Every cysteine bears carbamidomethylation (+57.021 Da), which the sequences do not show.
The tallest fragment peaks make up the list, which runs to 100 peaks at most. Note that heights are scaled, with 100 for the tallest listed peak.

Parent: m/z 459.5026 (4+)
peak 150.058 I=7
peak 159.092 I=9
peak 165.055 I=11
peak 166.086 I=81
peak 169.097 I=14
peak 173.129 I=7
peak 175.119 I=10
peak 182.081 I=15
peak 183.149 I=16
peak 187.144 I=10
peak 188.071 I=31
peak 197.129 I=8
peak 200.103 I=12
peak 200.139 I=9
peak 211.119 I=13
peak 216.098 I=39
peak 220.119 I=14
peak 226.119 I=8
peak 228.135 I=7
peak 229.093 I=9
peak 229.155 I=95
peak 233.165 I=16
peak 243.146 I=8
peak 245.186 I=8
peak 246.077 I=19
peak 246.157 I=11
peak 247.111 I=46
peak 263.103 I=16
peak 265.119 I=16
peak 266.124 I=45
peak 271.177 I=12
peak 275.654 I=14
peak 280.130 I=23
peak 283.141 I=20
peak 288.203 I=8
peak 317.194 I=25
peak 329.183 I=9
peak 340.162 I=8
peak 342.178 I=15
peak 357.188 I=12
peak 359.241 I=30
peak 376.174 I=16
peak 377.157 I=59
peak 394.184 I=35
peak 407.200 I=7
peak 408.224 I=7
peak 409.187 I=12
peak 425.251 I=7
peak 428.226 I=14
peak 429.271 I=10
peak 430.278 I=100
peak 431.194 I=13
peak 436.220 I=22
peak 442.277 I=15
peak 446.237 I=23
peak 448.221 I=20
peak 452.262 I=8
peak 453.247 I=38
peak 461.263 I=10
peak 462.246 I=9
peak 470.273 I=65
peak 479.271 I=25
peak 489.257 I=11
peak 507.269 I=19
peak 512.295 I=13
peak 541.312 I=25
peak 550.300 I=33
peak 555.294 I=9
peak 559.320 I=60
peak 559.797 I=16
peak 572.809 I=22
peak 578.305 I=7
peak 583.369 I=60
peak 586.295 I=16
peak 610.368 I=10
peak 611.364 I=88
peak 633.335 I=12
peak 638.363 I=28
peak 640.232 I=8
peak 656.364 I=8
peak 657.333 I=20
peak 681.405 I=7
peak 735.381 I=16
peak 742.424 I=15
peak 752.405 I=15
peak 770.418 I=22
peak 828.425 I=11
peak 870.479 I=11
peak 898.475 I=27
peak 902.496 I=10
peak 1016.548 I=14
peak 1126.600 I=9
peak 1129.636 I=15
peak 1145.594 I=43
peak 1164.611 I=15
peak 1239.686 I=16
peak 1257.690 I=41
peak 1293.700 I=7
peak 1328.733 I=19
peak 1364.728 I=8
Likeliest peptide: QHQIAQARTEIEAARL, very high
Modifications: none
Molecular formula: C77H131N27O25
Calculated monoisotopic mass: 1833.9809 Da
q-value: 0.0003
Annotation: b2 (266.124); y2-NH3 (271.177); y2 (288.203); y3 (359.241); b3-H2O (376.174); b3-NH3 (377.157); b3 (394.184); int. EAAR (428.226); y4 (430.278); a4 (479.271); b4-H2O (489.257); b4 (507.269); y5-H2O (541.312); y5 (559.320); b5 (578.305); y8 (902.496); b9-H2O (1016.548); y10 (1129.636); y11-H2O (1239.686); y11 (1257.690); y12 (1328.733)

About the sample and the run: The biological source of the sample is Caenorhabditis elegans. The peptides come from proteins digested with chymotrypsin.